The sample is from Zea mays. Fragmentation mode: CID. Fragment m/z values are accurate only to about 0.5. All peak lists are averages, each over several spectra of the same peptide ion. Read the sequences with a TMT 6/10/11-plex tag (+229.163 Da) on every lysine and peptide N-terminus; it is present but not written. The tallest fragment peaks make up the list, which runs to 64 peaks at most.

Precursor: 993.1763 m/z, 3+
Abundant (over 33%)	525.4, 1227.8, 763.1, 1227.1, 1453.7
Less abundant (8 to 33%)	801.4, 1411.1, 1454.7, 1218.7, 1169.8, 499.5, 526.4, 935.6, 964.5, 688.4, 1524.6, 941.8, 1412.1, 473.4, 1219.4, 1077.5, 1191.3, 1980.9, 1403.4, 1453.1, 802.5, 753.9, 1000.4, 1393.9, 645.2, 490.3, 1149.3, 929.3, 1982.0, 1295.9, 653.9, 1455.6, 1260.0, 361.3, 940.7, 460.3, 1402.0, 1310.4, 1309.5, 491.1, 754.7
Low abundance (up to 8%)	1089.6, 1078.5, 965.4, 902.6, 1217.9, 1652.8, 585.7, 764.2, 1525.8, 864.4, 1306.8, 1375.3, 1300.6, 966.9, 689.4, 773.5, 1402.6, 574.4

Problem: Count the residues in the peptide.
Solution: 22 residues.

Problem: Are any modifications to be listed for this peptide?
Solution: No reportable modification.

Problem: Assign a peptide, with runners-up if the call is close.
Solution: MVNNIYLNFDAFHGDKDHGGVR (99%)

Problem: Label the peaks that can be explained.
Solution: b1 at 361.3, b2 at 460.3, y7²⁺ at 499.5, y5 at 525.4, y5 isotope at 526.4, b3 at 574.4, y9²⁺ at 585.7, y10²⁺ at 653.9, b4 at 688.4, b4 isotope at 689.4, b11-H2O²⁺ or y12-H2O²⁺ at 753.9, y12²⁺ or b11²⁺ at 763.1, a5 at 773.5, b5 at 801.4, b5 isotope at 802.5, b18³⁺ at 864.4, b6 at 964.5, b6 isotope at 965.4, b7 at 1077.5, b7 isotope at 1078.5, b16²⁺ or y9 at 1169.8, b17²⁺ at 1227.1, y20²⁺ at 1260.0, b18²⁺ at 1295.9, y10 at 1306.8, y21²⁺ at 1309.5, b21²⁺ at 1402.6, y11 or b10 at 1453.7, y12 or b11 at 1524.6, b15 at 1980.9, b15 isotope at 1982.0

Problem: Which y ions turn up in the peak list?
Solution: y5, y7, y9, y10, y20 and y21.

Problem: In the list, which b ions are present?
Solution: b1, b2, b3, b4, b5, b6, b7, b15, b17, b18 and b21.

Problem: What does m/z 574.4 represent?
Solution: m/z 574.4 corresponds to b3, i.e. the first 3 residues (MVN), charge 1+.